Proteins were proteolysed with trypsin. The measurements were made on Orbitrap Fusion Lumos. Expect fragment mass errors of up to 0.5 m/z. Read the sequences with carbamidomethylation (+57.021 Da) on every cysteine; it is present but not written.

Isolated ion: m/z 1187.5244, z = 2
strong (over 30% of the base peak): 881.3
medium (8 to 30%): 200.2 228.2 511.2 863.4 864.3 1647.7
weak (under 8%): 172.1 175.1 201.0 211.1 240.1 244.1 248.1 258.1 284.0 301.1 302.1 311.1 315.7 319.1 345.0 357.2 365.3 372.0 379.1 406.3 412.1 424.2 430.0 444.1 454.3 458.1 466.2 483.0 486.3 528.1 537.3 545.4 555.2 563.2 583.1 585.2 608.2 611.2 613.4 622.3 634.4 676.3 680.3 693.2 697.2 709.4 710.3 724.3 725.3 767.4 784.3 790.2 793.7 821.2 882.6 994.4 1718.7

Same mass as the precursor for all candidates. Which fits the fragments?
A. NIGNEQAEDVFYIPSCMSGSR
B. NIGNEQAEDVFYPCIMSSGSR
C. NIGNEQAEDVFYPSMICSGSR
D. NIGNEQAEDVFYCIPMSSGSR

Chosen: A (NIGNEQAEDVFYIPSCMSGSR). The b and y ions that match come to 12 for A, 8 for B, 8 for C and 8 for D.

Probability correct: 99%
Peak identities:
  175.1 y1
  200.2 a2
  211.1 b2-NH3
  228.2 b2
  244.1 y2-H2O
  301.1 y3-H2O
  319.1 y3
  406.3 y4
  511.2 b5-NH3
  528.1 b5
  537.3 y5
  680.3 y6-NH3
  697.2 y6
  709.4 b7-H2O
  784.3 y7
  863.4 y8-H2O
  864.3 y8-NH3
  881.3 y8
  994.4 y9
  1647.7 y14
  1718.7 y15